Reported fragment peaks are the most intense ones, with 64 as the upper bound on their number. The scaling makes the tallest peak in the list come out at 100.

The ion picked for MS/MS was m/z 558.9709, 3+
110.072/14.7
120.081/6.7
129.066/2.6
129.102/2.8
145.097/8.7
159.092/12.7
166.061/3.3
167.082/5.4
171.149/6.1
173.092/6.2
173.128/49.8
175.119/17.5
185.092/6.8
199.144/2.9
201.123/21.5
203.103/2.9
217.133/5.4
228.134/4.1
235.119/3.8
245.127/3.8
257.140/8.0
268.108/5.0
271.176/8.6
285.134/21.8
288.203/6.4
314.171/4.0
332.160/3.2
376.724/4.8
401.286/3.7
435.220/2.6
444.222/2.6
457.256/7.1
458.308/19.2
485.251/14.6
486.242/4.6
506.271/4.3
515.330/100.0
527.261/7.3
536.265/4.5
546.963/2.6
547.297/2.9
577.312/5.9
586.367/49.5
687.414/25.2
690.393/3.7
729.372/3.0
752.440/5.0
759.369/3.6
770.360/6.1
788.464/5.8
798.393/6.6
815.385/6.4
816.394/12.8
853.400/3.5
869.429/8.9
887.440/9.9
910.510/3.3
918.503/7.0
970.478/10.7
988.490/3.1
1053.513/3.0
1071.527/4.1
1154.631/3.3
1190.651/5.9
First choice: TVFHPFSATTAGGILR
Posterior probability: 99%
Precursor error: +1.2 ppm
Matched intensity: 79%
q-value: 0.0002
From protein: Large ribosomal subunit protein uL30m (A0A0F7SJX9)
Precursor neutral mass: 1673.891 Da
Stretches of unproven order: T1-V2, F3-H4, P5-F6, S7-A8
What each peak is:
110.072/14.7 <immonium H>
120.081/6.7 <immonium F>
129.066/2.6 <int(AG)>
129.102/2.8 <?>
145.097/8.7 <int(AT-CO)>
159.092/12.7 <?>
166.061/3.3 <?>
167.082/5.4 <?>
171.149/6.1 <?>
173.092/6.2 <int(AT)>
173.128/49.8 <a2>
175.119/17.5 <y1>
185.092/6.8 <int(TT-H2O)>
199.144/2.9 <?>
201.123/21.5 <b2>
203.103/2.9 <int(TT)>
217.133/5.4 <int(PF-CO)>
228.134/4.1 <int(GGI)>
235.119/3.8 <int(HP)>
245.127/3.8 <int(PF)>
257.140/8.0 <int(FH-CO)>
268.108/5.0 <?>
271.176/8.6 <y2-NH3>
285.134/21.8 <int(FH)>
288.203/6.4 <y2>
314.171/4.0 <?>
332.160/3.2 <int(PFS)>
376.724/4.8 <?>
401.286/3.7 <y3>
435.220/2.6 <b8-H2O++>
444.222/2.6 <b8++>
457.256/7.1 <a4>
458.308/19.2 <y4>
485.251/14.6 <b4>
486.242/4.6 <?>
506.271/4.3 <?>
515.330/100.0 <y5>
527.261/7.3 <?>
536.265/4.5 <b10-H2O++>
546.963/2.6 <?>
547.297/2.9 <?>
577.312/5.9 <?>
586.367/49.5 <y6>
687.414/25.2 <y7>
690.393/3.7 <?>
729.372/3.0 <b6>
752.440/5.0 <?>
759.369/3.6 <?>
770.360/6.1 <?>
788.464/5.8 <y8>
798.393/6.6 <b7-H2O>
815.385/6.4 <?>
816.394/12.8 <?>
853.400/3.5 <?>
869.429/8.9 <b8-H2O>
887.440/9.9 <b8>
910.510/3.3 <?>
918.503/7.0 <?>
970.478/10.7 <b9-H2O>
988.490/3.1 <b9>
1053.513/3.0 <?>
1071.527/4.1 <b10-H2O>
1154.631/3.3 <?>
1190.651/5.9 <y12>

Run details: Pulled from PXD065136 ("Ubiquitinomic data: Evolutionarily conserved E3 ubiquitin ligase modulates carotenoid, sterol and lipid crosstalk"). Sample species: Phaffia rhodozyma. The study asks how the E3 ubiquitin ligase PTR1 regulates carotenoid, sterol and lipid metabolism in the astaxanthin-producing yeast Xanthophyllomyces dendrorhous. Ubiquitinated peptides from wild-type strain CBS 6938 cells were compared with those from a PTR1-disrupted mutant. Sample details: strain: CBS 6938; material: cells; time: 12 h culture; extract: K-ε-GG ubiquitin remnant peptide enrichment. The sample was digested using trypsin. Instrument: Q Exactive HF-X, HCD.